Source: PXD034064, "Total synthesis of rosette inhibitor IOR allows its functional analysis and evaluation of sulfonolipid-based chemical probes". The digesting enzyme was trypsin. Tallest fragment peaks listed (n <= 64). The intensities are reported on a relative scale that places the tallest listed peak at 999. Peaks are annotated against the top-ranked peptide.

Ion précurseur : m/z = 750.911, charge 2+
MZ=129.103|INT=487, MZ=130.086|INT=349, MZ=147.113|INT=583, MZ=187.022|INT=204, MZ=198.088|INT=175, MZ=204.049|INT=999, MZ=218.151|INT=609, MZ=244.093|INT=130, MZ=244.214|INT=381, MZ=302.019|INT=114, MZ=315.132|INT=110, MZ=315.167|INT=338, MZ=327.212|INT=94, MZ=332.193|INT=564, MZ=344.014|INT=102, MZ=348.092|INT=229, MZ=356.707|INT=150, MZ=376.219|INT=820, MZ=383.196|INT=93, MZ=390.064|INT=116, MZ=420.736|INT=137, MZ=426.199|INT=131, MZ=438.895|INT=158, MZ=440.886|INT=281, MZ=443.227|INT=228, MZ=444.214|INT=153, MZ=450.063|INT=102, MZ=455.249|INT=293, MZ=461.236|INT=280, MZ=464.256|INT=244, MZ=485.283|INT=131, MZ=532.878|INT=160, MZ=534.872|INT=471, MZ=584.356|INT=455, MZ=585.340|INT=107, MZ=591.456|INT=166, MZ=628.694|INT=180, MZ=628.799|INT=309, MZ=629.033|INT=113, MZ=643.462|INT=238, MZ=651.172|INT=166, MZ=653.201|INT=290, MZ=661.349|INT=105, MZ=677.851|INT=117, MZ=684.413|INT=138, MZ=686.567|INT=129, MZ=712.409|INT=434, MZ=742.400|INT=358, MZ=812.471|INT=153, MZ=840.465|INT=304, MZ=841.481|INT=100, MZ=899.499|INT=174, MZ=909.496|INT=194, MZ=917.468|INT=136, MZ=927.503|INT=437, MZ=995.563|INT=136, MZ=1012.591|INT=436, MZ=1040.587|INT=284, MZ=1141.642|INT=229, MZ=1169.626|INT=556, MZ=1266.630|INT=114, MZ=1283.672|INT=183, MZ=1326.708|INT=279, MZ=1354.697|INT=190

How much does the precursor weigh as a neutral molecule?
The neutral mass is 1499.807 Da, from (m/z − 1.00728) × 2.

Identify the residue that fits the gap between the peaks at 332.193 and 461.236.
Gap: 129.043 | Match: glutamate (E) | Residue mass: 129.043

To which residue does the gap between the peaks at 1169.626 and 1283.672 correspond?
The difference is 114.046, which corresponds to asparagine (N), residue mass 114.043.

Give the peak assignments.
y(1) 147.113
y(2) 218.151
y(3) 332.193
y(4) 461.236
y(6) 661.349
y(8) 917.468
b(3) 327.212
b(5) 485.283
b(6) 584.356
b(7) 712.409
b(7) 2+ 356.707
b(8) 840.465
b(8) 2+ 420.736
b(9) 927.503
b(9) 2+ 464.256
b(10) 1040.587
b(11) 1169.626
b(12) 1283.672
b(13) 1354.697
b(13) 2+ 677.851
y(1)-H2O 129.103
y(1)-NH3 130.086
y(3)-NH3 315.167
y(4)-H2O 443.227
y(4)-NH3 444.214
y(13)-H2O 1326.708
b(9)-H2O 909.496
b(9)-H2O 2+ 455.249
b(12)-NH3 1266.630
a(7) 684.413
a(8) 812.471
a(9) 899.499
a(10) 1012.591
precursor-NH3 2+ 742.400
internal-EN 244.093
internal-ENA 315.132

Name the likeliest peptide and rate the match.
RVATGVQQSIENAK - confident, 99%

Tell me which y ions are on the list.
y1, y2, y3, y4, y6 and y8.

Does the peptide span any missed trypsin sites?
1 left uncut: after R1.